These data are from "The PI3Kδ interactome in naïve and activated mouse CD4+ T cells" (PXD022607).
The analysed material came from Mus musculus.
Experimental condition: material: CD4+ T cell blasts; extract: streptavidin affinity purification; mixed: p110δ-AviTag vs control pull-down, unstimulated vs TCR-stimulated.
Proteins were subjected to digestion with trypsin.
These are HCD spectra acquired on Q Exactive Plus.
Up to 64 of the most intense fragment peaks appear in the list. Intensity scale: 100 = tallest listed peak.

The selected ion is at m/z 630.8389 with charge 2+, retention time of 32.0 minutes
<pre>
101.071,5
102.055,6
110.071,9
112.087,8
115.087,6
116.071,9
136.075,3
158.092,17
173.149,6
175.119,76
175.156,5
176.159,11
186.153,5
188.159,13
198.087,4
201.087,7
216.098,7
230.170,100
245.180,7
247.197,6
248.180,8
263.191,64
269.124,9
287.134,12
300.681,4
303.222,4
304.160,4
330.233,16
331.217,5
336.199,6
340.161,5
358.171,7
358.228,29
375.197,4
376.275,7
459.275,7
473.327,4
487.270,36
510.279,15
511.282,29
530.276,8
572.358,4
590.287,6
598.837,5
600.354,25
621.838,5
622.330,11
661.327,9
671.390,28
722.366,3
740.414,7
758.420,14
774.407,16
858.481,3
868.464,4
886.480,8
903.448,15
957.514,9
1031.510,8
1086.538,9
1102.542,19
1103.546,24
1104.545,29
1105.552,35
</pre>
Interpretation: [TMT6plex]-QELASQAER
Match probability: 99%
Modifications: a TMT 6/10/11-plex tag on the N-terminus; Molecular formula: C49[13C]4H90N15[15N]O19; Error: -3.2 ppm; Intensity explained: 57%; Cleavages seen: 8 of 8; Taxon: Mus musculus; Precursor neutral mass: 1259.663 Da; Order taken from the database: none
Fragment annotation: y1 175.119, y2 304.160, y3 375.197, y5 590.287, y6 661.327, y7 774.407, y8 903.448, b1 358.228, b2 487.270, b3 600.354, b4 671.390, b5 758.420, b6 886.480, b7 957.514, y1-NH3 158.092, y2-NH3 287.134, y3-NH3 358.171, b5-H2O 740.414, b6-H2O 868.464, a1 330.233, a2 459.275, a3 572.358, a6 858.481, precursor-H2O++ 621.838, precursor-NH3++ 622.330, internal SQ-H2O 198.087, internal AE 201.087, internal SQ 216.098, imm. Q 101.071, imm. E 102.055, imm. R-NH3 112.087, tag ion 230.170